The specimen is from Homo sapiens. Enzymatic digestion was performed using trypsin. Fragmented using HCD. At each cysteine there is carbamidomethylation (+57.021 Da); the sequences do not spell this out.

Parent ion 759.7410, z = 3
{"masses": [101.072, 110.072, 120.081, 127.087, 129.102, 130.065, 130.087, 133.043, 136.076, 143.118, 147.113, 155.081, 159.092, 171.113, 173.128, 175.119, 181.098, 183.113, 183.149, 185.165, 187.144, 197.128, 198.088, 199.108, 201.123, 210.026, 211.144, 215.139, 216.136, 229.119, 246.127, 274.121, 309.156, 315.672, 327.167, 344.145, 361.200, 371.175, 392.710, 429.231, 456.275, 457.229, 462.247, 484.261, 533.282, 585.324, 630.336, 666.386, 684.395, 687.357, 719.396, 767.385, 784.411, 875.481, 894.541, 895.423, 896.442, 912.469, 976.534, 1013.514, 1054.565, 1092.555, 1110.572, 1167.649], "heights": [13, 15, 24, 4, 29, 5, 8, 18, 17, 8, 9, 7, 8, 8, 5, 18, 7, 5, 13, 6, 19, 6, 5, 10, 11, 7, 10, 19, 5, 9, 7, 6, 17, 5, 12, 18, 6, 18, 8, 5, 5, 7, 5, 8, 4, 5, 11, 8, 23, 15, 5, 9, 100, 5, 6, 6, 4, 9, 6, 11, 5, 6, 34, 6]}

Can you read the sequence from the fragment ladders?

For precursor m/z 759.7410 and charge 3+: neutral mass 2276.201 Da.

Stepping through the y ions from the C-terminus, beginning from water plus a proton (19.018):
y1 175.119: +156.101 = R
y2 361.200: +186.081 = W
y3 462.247: +101.047 = T
y4 533.282: +71.035 = A
y5 630.336: +97.054 = P
y6 687.357: +57.021 = G
y7 784.411: +97.054 = P
y8 912.469: +128.058 = Q
y9 1013.514: +101.045 = T
y10 1110.572: +97.058 = P
Final y -> MH+: 1166.64 = an unassigned stretch

From the N-terminus, the b series, with one proton (1.007) as its origin:
b2 229.119: +228.112 = a gap that could be D + L/I, or E + V, or M + P
b3 344.145: +115.026 = D
b4 457.229: +113.084 = L/I
b5 585.324: +128.095 = K
b6 684.395: +99.071 = V
b? 1054.565: +370.170 = an unassigned stretch
b? 1167.649: +113.084 = L/I

Combined: <228.112>DLKV<370.170>LPTQPGPATWR. These steps give only the mass of each gap. Leu and Ile weigh the same, so both are written L.

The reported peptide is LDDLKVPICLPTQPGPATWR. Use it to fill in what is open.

228.112 = LD (calculated 228.111)
370.170 = PIC[+57.0215] (calculated 370.167)
The whole peptide comes to 2276.199 Da, against 2276.201 measured.

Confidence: firm
Ion assignments:
y(7)	784.411
y(10)	1110.572
b(6)	684.395
b(3)	344.145
y(1)	175.119
PIC internal	371.175
imm. C(cam)	133.043
PTQ-H2O internal	309.156
y(6)	687.357
PI-CO internal	183.149
imm. Q	101.072
PTQ internal	327.167
y(5)	630.336
a(2)	201.123
y(9)	1013.514
PT internal	199.108
PI internal	211.144
b(2)	229.119
y(8)	912.469
y(7)-NH3	767.385
y(7)++	392.710
PICL internal	484.261
b(6)-H2O	666.386
imm. W	159.092
PT-CO internal	171.113
b(4)	457.229
PT-H2O internal	181.098
IC-CO internal	246.127
PG internal	155.081
VP internal	197.128
y(10)-H2O	1092.555
IC internal	274.121
y(2)	361.200
b(10)	1167.649
b(5)	585.324
b(9)	1054.565
y(3)	462.247
y(5)++	315.672
PG-CO internal	127.087
y(4)	533.282